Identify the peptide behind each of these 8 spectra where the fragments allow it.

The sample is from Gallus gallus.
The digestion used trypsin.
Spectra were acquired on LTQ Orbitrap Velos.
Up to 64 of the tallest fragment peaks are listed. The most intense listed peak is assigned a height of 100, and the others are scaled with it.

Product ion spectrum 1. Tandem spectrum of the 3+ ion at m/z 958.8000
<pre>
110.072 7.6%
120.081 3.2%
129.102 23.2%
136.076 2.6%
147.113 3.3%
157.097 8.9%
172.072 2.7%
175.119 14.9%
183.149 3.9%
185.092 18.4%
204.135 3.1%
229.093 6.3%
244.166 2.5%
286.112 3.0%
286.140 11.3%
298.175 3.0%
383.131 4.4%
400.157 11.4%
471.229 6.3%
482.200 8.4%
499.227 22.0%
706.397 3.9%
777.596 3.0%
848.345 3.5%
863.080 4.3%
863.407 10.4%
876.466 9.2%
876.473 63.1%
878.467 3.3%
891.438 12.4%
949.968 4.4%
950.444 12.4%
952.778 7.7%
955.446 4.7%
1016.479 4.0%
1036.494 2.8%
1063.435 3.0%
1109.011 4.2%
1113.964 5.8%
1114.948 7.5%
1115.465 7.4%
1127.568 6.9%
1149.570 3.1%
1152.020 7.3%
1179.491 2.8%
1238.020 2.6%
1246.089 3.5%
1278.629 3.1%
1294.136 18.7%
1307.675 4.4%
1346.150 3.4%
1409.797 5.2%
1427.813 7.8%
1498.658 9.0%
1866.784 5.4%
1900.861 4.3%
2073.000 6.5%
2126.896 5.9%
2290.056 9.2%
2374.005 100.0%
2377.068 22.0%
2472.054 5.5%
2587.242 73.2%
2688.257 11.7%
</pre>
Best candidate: SPTPISSMYGTSQKEETTAPGGGAFSKR picked at isotope +2
ID confidence: very likely
Alternatives: none found
Monoisotopic mass: 2871.3709 Da
Bonds covered: 8 of 27
Ions assigned:
<pre>
110.072 7.6% [n/a]
120.081 3.2% [immonium F]
129.102 23.2% [n/a]
136.076 2.6% [immonium Y]
147.113 3.3% [n/a]
157.097 8.9% [a2]
172.072 2.7% [int GGG]
175.119 14.9% [y1]
183.149 3.9% [n/a]
185.092 18.4% [b2]
204.135 3.1% [n/a]
229.093 6.3% [n/a]
244.166 2.5% [n/a]
286.112 3.0% [n/a]
286.140 11.3% [b3]
298.175 3.0% [int PIS]
383.131 4.4% [n/a]
400.157 11.4% [n/a]
471.229 6.3% [n/a]
482.200 8.4% [n/a]
499.227 22.0% [n/a]
706.397 3.9% [n/a]
777.596 3.0% [n/a]
848.345 3.5% [n/a]
863.080 4.3% [y25^3+]
863.407 10.4% [y25^3+ M+1]
876.466 9.2% [y9]
876.473 63.1% [n/a]
878.467 3.3% [n/a]
891.438 12.4% [n/a]
949.968 4.4% [n/a]
950.444 12.4% [n/a]
952.778 7.7% [n/a]
955.446 4.7% [n/a]
1016.479 4.0% [n/a]
1036.494 2.8% [y20^2+]
1063.435 3.0% [n/a]
1109.011 4.2% [n/a]
1113.964 5.8% [n/a]
1114.948 7.5% [n/a]
1115.465 7.4% [n/a]
1127.568 6.9% [n/a]
1149.570 3.1% [n/a]
1152.020 7.3% [n/a]
1179.491 2.8% [n/a]
1238.020 2.6% [n/a]
1246.089 3.5% [n/a]
1278.629 3.1% [y13]
1294.136 18.7% [y25^2+]
1307.675 4.4% [n/a]
1346.150 3.4% [n/a]
1409.797 5.2% [n/a]
1427.813 7.8% [n/a]
1498.658 9.0% [n/a]
1866.784 5.4% [n/a]
1900.861 4.3% [n/a]
2073.000 6.5% [n/a]
2126.896 5.9% [n/a]
2290.056 9.2% [y22]
2374.005 100.0% [n/a]
2377.068 22.0% [y23]
2472.054 5.5% [n/a]
2587.242 73.2% [y25]
2688.257 11.7% [y26]
</pre>

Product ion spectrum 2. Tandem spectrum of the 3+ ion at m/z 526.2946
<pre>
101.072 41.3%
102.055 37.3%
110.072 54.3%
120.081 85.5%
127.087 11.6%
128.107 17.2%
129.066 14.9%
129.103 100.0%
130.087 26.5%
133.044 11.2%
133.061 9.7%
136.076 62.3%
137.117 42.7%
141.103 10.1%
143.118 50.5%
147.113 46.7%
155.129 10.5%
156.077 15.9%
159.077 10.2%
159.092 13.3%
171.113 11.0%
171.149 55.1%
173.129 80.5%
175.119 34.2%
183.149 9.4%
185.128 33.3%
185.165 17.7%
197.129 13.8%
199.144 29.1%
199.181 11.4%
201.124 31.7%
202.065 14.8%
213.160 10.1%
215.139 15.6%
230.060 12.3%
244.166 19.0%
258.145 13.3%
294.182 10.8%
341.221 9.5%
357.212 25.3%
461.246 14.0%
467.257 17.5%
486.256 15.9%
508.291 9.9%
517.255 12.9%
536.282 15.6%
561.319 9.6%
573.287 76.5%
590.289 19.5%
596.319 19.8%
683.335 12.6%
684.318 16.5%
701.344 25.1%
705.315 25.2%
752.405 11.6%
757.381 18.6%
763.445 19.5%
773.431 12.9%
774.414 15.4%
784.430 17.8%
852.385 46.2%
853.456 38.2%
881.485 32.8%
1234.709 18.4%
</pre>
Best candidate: VK(+8.01)VLEGELQSEATR(+10.01)
ID confidence: very likely
Alternatives: none found
Monoisotopic mass: 1575.8587 Da
Bonds covered: 6 of 13
Ions assigned:
<pre>
101.072 41.3% [immonium Q]
102.055 37.3% [immonium E]
110.072 54.3% [n/a]
120.081 85.5% [n/a]
127.087 11.6% [n/a]
128.107 17.2% [n/a]
129.066 14.9% [n/a]
129.103 100.0% [n/a]
130.087 26.5% [n/a]
133.044 11.2% [n/a]
133.061 9.7% [n/a]
136.076 62.3% [n/a]
137.117 42.7% [n/a]
141.103 10.1% [n/a]
143.118 50.5% [n/a]
147.113 46.7% [n/a]
155.129 10.5% [n/a]
156.077 15.9% [n/a]
159.077 10.2% [n/a]
159.092 13.3% [n/a]
171.113 11.0% [n/a]
171.149 55.1% [n/a]
173.129 80.5% [n/a]
175.119 34.2% [n/a]
183.149 9.4% [n/a]
185.128 33.3% [y1]
185.165 17.7% [n/a]
197.129 13.8% [n/a]
199.144 29.1% [n/a]
199.181 11.4% [n/a]
201.124 31.7% [n/a]
202.065 14.8% [n/a]
213.160 10.1% [n/a]
215.139 15.6% [n/a]
230.060 12.3% [n/a]
244.166 19.0% [n/a]
258.145 13.3% [n/a]
294.182 10.8% [n/a]
341.221 9.5% [n/a]
357.212 25.3% [y3]
461.246 14.0% [n/a]
467.257 17.5% [n/a]
486.256 15.9% [y4]
508.291 9.9% [n/a]
517.255 12.9% [n/a]
536.282 15.6% [n/a]
561.319 9.6% [n/a]
573.287 76.5% [y5]
590.289 19.5% [n/a]
596.319 19.8% [n/a]
683.335 12.6% [y6-18]
684.318 16.5% [y6-17]
701.344 25.1% [y6]
705.315 25.2% [n/a]
752.405 11.6% [n/a]
757.381 18.6% [n/a]
763.445 19.5% [b7]
773.431 12.9% [n/a]
774.414 15.4% [n/a]
784.430 17.8% [n/a]
852.385 46.2% [n/a]
853.456 38.2% [n/a]
881.485 32.8% [n/a]
1234.709 18.4% [n/a]
</pre>

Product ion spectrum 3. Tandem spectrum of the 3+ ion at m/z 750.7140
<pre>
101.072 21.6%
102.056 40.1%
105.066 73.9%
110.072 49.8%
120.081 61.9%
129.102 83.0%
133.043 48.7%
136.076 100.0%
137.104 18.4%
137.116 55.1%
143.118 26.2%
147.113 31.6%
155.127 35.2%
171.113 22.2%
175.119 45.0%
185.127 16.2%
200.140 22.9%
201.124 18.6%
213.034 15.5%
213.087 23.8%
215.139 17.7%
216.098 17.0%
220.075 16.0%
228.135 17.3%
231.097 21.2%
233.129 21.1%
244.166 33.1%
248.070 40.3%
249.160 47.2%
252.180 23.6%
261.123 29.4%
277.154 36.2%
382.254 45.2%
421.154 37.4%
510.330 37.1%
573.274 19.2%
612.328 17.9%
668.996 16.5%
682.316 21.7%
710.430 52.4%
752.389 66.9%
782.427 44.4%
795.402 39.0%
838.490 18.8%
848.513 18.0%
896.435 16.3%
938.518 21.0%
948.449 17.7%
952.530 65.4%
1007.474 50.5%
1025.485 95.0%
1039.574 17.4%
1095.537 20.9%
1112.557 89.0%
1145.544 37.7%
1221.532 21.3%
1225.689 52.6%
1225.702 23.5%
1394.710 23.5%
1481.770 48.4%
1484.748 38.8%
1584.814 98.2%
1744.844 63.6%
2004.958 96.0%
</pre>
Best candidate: SEK(+8.01)EEALTEIC(+57.02)NQTNINLK(+8.01)
ID confidence: near certain
Alternatives: none found
Monoisotopic mass: 2249.1180 Da
Bonds covered: 10 of 18
Ions assigned:
<pre>
101.072 21.6% [immonium Q]
102.056 40.1% [immonium E]
105.066 73.9% [n/a]
110.072 49.8% [n/a]
120.081 61.9% [n/a]
129.102 83.0% [n/a]
133.043 48.7% [immonium C(cam)]
136.076 100.0% [n/a]
137.104 18.4% [n/a]
137.116 55.1% [y1-18]
143.118 26.2% [n/a]
147.113 31.6% [n/a]
155.127 35.2% [y1]
171.113 22.2% [n/a]
175.119 45.0% [n/a]
185.127 16.2% [n/a]
200.140 22.9% [n/a]
201.124 18.6% [n/a]
213.034 15.5% [n/a]
213.087 23.8% [n/a]
215.139 17.7% [n/a]
216.098 17.0% [n/a]
220.075 16.0% [n/a]
228.135 17.3% [n/a]
231.097 21.2% [n/a]
233.129 21.1% [n/a]
244.166 33.1% [n/a]
248.070 40.3% [n/a]
249.160 47.2% [n/a]
252.180 23.6% [n/a]
261.123 29.4% [n/a]
277.154 36.2% [n/a]
382.254 45.2% [y3]
421.154 37.4% [n/a]
510.330 37.1% [n/a]
573.274 19.2% [n/a]
612.328 17.9% [n/a]
668.996 16.5% [n/a]
682.316 21.7% [b6]
710.430 52.4% [y6]
752.389 66.9% [n/a]
782.427 44.4% [n/a]
795.402 39.0% [b7]
838.490 18.8% [y7]
848.513 18.0% [n/a]
896.435 16.3% [b8]
938.518 21.0% [n/a]
948.449 17.7% [n/a]
952.530 65.4% [y8]
1007.474 50.5% [b9-18]
1025.485 95.0% [b9]
1039.574 17.4% [n/a]
1095.537 20.9% [y9-17]
1112.557 89.0% [y9]
1145.544 37.7% [n/a]
1221.532 21.3% [n/a]
1225.689 52.6% [n/a]
1225.702 23.5% [n/a]
1394.710 23.5% [n/a]
1481.770 48.4% [n/a]
1484.748 38.8% [n/a]
1584.814 98.2% [n/a]
1744.844 63.6% [n/a]
2004.958 96.0% [n/a]
</pre>

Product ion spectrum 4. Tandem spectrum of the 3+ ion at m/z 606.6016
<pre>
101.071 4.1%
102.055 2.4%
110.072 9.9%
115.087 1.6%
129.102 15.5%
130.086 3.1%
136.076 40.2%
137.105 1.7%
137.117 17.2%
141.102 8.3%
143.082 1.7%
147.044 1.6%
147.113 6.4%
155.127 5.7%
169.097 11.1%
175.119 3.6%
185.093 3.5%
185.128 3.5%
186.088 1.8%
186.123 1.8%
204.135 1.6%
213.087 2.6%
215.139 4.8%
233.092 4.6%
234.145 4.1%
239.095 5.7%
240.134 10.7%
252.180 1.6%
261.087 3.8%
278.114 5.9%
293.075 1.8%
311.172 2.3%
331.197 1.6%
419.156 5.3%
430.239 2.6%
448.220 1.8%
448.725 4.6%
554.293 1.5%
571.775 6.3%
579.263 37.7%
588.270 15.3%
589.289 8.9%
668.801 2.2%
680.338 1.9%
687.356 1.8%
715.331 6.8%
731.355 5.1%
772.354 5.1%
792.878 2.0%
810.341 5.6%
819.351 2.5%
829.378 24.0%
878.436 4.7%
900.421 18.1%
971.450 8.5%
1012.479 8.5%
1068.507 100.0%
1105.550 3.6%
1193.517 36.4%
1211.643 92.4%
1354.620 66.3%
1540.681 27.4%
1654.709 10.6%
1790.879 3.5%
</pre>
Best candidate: YNGEPDSTER(+10.01)NDTSSK(+8.01)
ID confidence: likely
Alternatives: none found
Ions assigned:
<pre>
101.071 4.1% [n/a]
102.055 2.4% [immonium E]
110.072 9.9% [n/a]
115.087 1.6% [n/a]
129.102 15.5% [n/a]
130.086 3.1% [n/a]
136.076 40.2% [immonium Y]
137.105 1.7% [n/a]
137.117 17.2% [y1-18]
141.102 8.3% [n/a]
143.082 1.7% [n/a]
147.044 1.6% [n/a]
147.113 6.4% [n/a]
155.127 5.7% [y1]
169.097 11.1% [n/a]
175.119 3.6% [n/a]
185.093 3.5% [n/a]
185.128 3.5% [n/a]
186.088 1.8% [n/a]
186.123 1.8% [n/a]
204.135 1.6% [n/a]
213.087 2.6% [n/a]
215.139 4.8% [n/a]
233.092 4.6% [n/a]
234.145 4.1% [n/a]
239.095 5.7% [n/a]
240.134 10.7% [n/a]
252.180 1.6% [n/a]
261.087 3.8% [b2-17]
278.114 5.9% [b2]
293.075 1.8% [n/a]
311.172 2.3% [n/a]
331.197 1.6% [n/a]
419.156 5.3% [n/a]
430.239 2.6% [y4]
448.220 1.8% [n/a]
448.725 4.6% [n/a]
554.293 1.5% [n/a]
571.775 6.3% [y10^2+]
579.263 37.7% [n/a]
588.270 15.3% [n/a]
589.289 8.9% [n/a]
668.801 2.2% [y12-18^2+]
680.338 1.9% [n/a]
687.356 1.8% [n/a]
715.331 6.8% [n/a]
731.355 5.1% [n/a]
772.354 5.1% [n/a]
792.878 2.0% [n/a]
810.341 5.6% [n/a]
819.351 2.5% [y15-17^2+]
829.378 24.0% [n/a]
878.436 4.7% [n/a]
900.421 18.1% [n/a]
971.450 8.5% [n/a]
1012.479 8.5% [n/a]
1068.507 100.0% [n/a]
1105.550 3.6% [n/a]
1193.517 36.4% [n/a]
1211.643 92.4% [n/a]
1354.620 66.3% [y12]
1540.681 27.4% [y14]
1654.709 10.6% [n/a]
1790.879 3.5% [n/a]
</pre>

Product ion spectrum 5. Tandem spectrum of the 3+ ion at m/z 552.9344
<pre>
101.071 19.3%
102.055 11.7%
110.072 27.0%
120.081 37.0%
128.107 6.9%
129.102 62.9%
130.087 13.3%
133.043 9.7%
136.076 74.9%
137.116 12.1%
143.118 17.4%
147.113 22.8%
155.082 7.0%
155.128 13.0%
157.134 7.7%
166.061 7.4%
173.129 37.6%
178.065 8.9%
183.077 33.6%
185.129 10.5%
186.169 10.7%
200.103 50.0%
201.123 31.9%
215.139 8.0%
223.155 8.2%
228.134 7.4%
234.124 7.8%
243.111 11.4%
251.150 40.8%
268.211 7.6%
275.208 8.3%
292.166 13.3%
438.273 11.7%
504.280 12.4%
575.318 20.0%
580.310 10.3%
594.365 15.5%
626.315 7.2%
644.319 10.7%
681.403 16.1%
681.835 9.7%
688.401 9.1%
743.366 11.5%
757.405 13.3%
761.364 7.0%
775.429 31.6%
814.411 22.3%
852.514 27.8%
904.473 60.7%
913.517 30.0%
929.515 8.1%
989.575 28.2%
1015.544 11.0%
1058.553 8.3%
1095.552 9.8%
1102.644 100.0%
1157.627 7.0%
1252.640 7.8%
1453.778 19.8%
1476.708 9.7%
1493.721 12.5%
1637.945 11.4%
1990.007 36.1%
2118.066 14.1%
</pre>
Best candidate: YNQNGSHVLSC(+57.02)LEK(+8.01)
ID confidence: likely
Alternatives: none found
Ions assigned:
<pre>
101.071 19.3% [immonium Q]
102.055 11.7% [immonium E]
110.072 27.0% [immonium H]
120.081 37.0% [n/a]
128.107 6.9% [n/a]
129.102 62.9% [n/a]
130.087 13.3% [n/a]
133.043 9.7% [immonium C(cam)]
136.076 74.9% [immonium Y]
137.116 12.1% [y1-18]
143.118 17.4% [n/a]
147.113 22.8% [n/a]
155.082 7.0% [n/a]
155.128 13.0% [y1]
157.134 7.7% [n/a]
166.061 7.4% [n/a]
173.129 37.6% [n/a]
178.065 8.9% [n/a]
183.077 33.6% [n/a]
185.129 10.5% [n/a]
186.169 10.7% [n/a]
200.103 50.0% [n/a]
201.123 31.9% [n/a]
215.139 8.0% [n/a]
223.155 8.2% [n/a]
228.134 7.4% [n/a]
234.124 7.8% [n/a]
243.111 11.4% [n/a]
251.150 40.8% [n/a]
268.211 7.6% [n/a]
275.208 8.3% [n/a]
292.166 13.3% [n/a]
438.273 11.7% [n/a]
504.280 12.4% [n/a]
575.318 20.0% [n/a]
580.310 10.3% [n/a]
594.365 15.5% [n/a]
626.315 7.2% [y11^2+]
644.319 10.7% [y5]
681.403 16.1% [n/a]
681.835 9.7% [y12-17^2+]
688.401 9.1% [n/a]
743.366 11.5% [n/a]
757.405 13.3% [y6]
761.364 7.0% [n/a]
775.429 31.6% [n/a]
814.411 22.3% [n/a]
852.514 27.8% [n/a]
904.473 60.7% [n/a]
913.517 30.0% [n/a]
929.515 8.1% [n/a]
989.575 28.2% [n/a]
1015.544 11.0% [n/a]
1058.553 8.3% [n/a]
1095.552 9.8% [n/a]
1102.644 100.0% [n/a]
1157.627 7.0% [n/a]
1252.640 7.8% [n/a]
1453.778 19.8% [n/a]
1476.708 9.7% [y13-17]
1493.721 12.5% [y13]
1637.945 11.4% [n/a]
1990.007 36.1% [n/a]
2118.066 14.1% [n/a]
</pre>

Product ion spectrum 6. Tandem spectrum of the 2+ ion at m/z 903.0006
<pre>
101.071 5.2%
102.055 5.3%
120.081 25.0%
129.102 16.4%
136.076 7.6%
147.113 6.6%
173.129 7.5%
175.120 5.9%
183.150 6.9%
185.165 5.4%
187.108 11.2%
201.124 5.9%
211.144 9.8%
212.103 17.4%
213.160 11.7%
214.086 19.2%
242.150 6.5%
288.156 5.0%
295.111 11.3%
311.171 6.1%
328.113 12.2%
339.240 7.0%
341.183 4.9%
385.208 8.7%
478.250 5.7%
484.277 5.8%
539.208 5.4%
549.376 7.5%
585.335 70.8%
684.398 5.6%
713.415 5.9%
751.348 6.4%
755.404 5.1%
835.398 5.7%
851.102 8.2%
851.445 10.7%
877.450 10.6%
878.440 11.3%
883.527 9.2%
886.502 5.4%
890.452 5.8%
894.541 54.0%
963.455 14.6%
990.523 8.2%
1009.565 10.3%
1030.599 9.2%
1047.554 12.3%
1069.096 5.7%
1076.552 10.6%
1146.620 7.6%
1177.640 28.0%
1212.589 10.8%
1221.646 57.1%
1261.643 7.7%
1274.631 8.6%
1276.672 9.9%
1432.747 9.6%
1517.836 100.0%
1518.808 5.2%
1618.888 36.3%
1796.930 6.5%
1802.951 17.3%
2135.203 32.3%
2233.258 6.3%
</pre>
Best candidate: SVTPSGVFFGLSASLLGR(+10.01)
ID confidence: toss-up
Alternatives: none found
Ions assigned:
<pre>
101.071 5.2% [n/a]
102.055 5.3% [n/a]
120.081 25.0% [immonium F]
129.102 16.4% [n/a]
136.076 7.6% [n/a]
147.113 6.6% [n/a]
173.129 7.5% [n/a]
175.120 5.9% [n/a]
183.150 6.9% [n/a]
185.165 5.4% [n/a]
187.108 11.2% [b2]
201.124 5.9% [n/a]
211.144 9.8% [n/a]
212.103 17.4% [n/a]
213.160 11.7% [n/a]
214.086 19.2% [n/a]
242.150 6.5% [y2]
288.156 5.0% [b3]
295.111 11.3% [n/a]
311.171 6.1% [n/a]
328.113 12.2% [n/a]
339.240 7.0% [n/a]
341.183 4.9% [int PSGV]
385.208 8.7% [b4]
478.250 5.7% [n/a]
484.277 5.8% [n/a]
539.208 5.4% [n/a]
549.376 7.5% [n/a]
585.335 70.8% [n/a]
684.398 5.6% [n/a]
713.415 5.9% [y7]
751.348 6.4% [n/a]
755.404 5.1% [n/a]
835.398 5.7% [n/a]
851.102 8.2% [n/a]
851.445 10.7% [n/a]
877.450 10.6% [n/a]
878.440 11.3% [n/a]
883.527 9.2% [y9]
886.502 5.4% [n/a]
890.452 5.8% [n/a]
894.541 54.0% [n/a]
963.455 14.6% [n/a]
990.523 8.2% [n/a]
1009.565 10.3% [n/a]
1030.599 9.2% [y10]
1047.554 12.3% [n/a]
1069.096 5.7% [n/a]
1076.552 10.6% [n/a]
1146.620 7.6% [n/a]
1177.640 28.0% [n/a]
1212.589 10.8% [n/a]
1221.646 57.1% [n/a]
1261.643 7.7% [n/a]
1274.631 8.6% [n/a]
1276.672 9.9% [n/a]
1432.747 9.6% [b15-18]
1517.836 100.0% [y15]
1518.808 5.2% [n/a]
1618.888 36.3% [y16]
1796.930 6.5% [n/a]
1802.951 17.3% [n/a]
2135.203 32.3% [n/a]
2233.258 6.3% [n/a]
</pre>

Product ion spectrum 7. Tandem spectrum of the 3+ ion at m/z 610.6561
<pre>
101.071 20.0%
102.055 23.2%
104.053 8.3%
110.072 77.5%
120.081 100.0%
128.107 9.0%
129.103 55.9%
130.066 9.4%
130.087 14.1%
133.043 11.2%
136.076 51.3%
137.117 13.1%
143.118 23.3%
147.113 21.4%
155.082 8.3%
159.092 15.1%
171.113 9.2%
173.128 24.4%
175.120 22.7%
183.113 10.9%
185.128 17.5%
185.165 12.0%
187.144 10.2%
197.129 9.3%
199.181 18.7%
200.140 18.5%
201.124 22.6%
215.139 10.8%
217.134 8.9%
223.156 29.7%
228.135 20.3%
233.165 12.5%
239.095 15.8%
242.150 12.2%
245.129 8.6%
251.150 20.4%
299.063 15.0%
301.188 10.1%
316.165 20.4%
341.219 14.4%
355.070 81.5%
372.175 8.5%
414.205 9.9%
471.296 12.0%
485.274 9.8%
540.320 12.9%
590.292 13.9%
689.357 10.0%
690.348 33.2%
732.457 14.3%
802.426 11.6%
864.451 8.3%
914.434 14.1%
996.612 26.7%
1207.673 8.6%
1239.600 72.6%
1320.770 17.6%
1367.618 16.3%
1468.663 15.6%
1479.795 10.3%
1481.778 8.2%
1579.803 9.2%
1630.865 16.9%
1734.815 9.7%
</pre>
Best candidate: HINLLPLDSHGVDFSR(+10.01)
ID confidence: toss-up
Alternatives: none found
Ions assigned:
<pre>
101.071 20.0% [n/a]
102.055 23.2% [n/a]
104.053 8.3% [n/a]
110.072 77.5% [immonium H]
120.081 100.0% [immonium F]
128.107 9.0% [n/a]
129.103 55.9% [n/a]
130.066 9.4% [n/a]
130.087 14.1% [n/a]
133.043 11.2% [n/a]
136.076 51.3% [n/a]
137.117 13.1% [n/a]
143.118 23.3% [n/a]
147.113 21.4% [n/a]
155.082 8.3% [n/a]
159.092 15.1% [n/a]
171.113 9.2% [n/a]
173.128 24.4% [n/a]
175.120 22.7% [n/a]
183.113 10.9% [n/a]
185.128 17.5% [y1]
185.165 12.0% [n/a]
187.144 10.2% [n/a]
197.129 9.3% [n/a]
199.181 18.7% [n/a]
200.140 18.5% [n/a]
201.124 22.6% [n/a]
215.139 10.8% [n/a]
217.134 8.9% [n/a]
223.156 29.7% [a2]
228.135 20.3% [n/a]
233.165 12.5% [n/a]
239.095 15.8% [n/a]
242.150 12.2% [n/a]
245.129 8.6% [n/a]
251.150 20.4% [b2]
299.063 15.0% [n/a]
301.188 10.1% [n/a]
316.165 20.4% [n/a]
341.219 14.4% [int INL]
355.070 81.5% [n/a]
372.175 8.5% [n/a]
414.205 9.9% [y7^2+]
471.296 12.0% [n/a]
485.274 9.8% [n/a]
540.320 12.9% [n/a]
590.292 13.9% [n/a]
689.357 10.0% [n/a]
690.348 33.2% [y6]
732.457 14.3% [n/a]
802.426 11.6% [n/a]
864.451 8.3% [n/a]
914.434 14.1% [y8]
996.612 26.7% [n/a]
1207.673 8.6% [n/a]
1239.600 72.6% [y11]
1320.770 17.6% [n/a]
1367.618 16.3% [n/a]
1468.663 15.6% [n/a]
1479.795 10.3% [n/a]
1481.778 8.2% [n/a]
1579.803 9.2% [y14]
1630.865 16.9% [n/a]
1734.815 9.7% [n/a]
</pre>

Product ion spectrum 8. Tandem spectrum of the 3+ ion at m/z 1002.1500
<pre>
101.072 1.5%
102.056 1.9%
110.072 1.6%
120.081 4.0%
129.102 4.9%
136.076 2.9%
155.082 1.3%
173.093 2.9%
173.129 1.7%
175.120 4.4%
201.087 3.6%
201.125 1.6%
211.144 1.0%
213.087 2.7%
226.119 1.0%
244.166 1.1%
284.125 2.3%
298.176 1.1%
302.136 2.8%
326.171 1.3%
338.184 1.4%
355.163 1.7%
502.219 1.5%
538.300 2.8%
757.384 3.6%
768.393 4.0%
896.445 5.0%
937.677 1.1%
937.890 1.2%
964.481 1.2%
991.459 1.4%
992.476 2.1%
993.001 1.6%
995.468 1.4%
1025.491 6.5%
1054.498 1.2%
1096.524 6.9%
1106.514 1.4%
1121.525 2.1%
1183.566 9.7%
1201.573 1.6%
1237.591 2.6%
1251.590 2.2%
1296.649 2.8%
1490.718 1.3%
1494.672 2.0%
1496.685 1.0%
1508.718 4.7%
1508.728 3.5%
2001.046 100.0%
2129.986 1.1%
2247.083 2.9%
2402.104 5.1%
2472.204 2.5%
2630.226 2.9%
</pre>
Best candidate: AETAEVC(+57.02)LFTKDEPDLSAEQTESLYR picked at isotope +2
ID confidence: very likely
Alternatives: none found
Monoisotopic mass: 3001.3863 Da
Bonds covered: 17 of 25
Ions assigned:
<pre>
101.072 1.5% [immonium Q]
102.056 1.9% [immonium E]
110.072 1.6% [n/a]
120.081 4.0% [immonium F]
129.102 4.9% [n/a]
136.076 2.9% [immonium Y]
155.082 1.3% [n/a]
173.093 2.9% [a2]
173.129 1.7% [n/a]
175.120 4.4% [y1]
201.087 3.6% [b2]
201.125 1.6% [n/a]
211.144 1.0% [n/a]
213.087 2.7% [n/a]
226.119 1.0% [n/a]
244.166 1.1% [n/a]
284.125 2.3% [b3-18]
298.176 1.1% [n/a]
302.136 2.8% [b3]
326.171 1.3% [int PDL]
338.184 1.4% [y2]
355.163 1.7% [b4-18]
502.219 1.5% [b5]
538.300 2.8% [y4]
757.384 3.6% [n/a]
768.393 4.0% [y6]
896.445 5.0% [y7]
937.677 1.1% [n/a]
937.890 1.2% [n/a]
964.481 1.2% [n/a]
991.459 1.4% [y17^2+]
992.476 2.1% [n/a]
993.001 1.6% [n/a]
995.468 1.4% [p-18^3+]
1025.491 6.5% [y8]
1054.498 1.2% [n/a]
1096.524 6.9% [y9]
1106.514 1.4% [n/a]
1121.525 2.1% [y19^2+]
1183.566 9.7% [y10]
1201.573 1.6% [y20^2+]
1237.591 2.6% [n/a]
1251.590 2.2% [n/a]
1296.649 2.8% [y11]
1490.718 1.3% [y13-18]
1494.672 2.0% [b13]
1496.685 1.0% [n/a]
1508.718 4.7% [y13]
1508.728 3.5% [n/a]
2001.046 100.0% [n/a]
2129.986 1.1% [n/a]
2247.083 2.9% [n/a]
2402.104 5.1% [y20]
2472.204 2.5% [n/a]
2630.226 2.9% [y22]
</pre>